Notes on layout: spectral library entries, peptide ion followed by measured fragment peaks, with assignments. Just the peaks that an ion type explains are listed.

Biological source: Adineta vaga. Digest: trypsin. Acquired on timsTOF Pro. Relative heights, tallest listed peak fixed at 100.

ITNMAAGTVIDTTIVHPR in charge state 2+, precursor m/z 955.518
272.168 4 y(2)
311.174 4 b(3)-H2O
317.129 4 NMA internal
329.180 14 b(3)
409.234 8 y(3)
460.227 6 b(4)
508.298 7 y(4)
531.260 13 b(5)
585.280 6 b(6)-NH3
602.296 14 b(6)
621.383 4 y(5)
642.295 5 b(7)-NH3
690.393 4 y(13)^2
722.431 3 y(6)
742.360 12 b(8)-H2O
743.335 6 b(8)-NH3
760.376 9 b(8)
823.473 13 y(7)
841.424 16 b(9)-H2O
859.434 5 b(9)
938.508 40 y(8)
1051.589 38 y(9)
1150.665 17 y(10)
1251.705 7 y(11)
1308.730 10 y(12)
1379.770 11 y(13)
1910.010 100 precursor
Reliability: 0.99

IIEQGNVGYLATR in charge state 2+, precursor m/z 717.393
347.206 14 y(3)
460.289 39 y(4)
680.375 92 y(6)
754.417 13 b(7)
779.441 36 y(7)
893.485 43 y(8)
950.505 100 y(9)
1078.563 58 y(10)
1190.587 16 y(11)-NH3
1207.604 67 y(11)
1303.674 14 y(12)-NH3
Reliability: 0.99

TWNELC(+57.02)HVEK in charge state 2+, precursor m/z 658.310
260.139 25 a(2)
288.134 12 b(2)
512.284 15 y(4)
672.316 27 y(5)
785.399 32 y(6)
914.441 24 y(7)
1010.465 12 y(8)-H2O
1028.484 100 y(8)
1040.462 10 b(8)
1197.544 20 y(9)-NH3
1214.564 15 y(9)
1315.616 61 precursor
Reliability: 0.99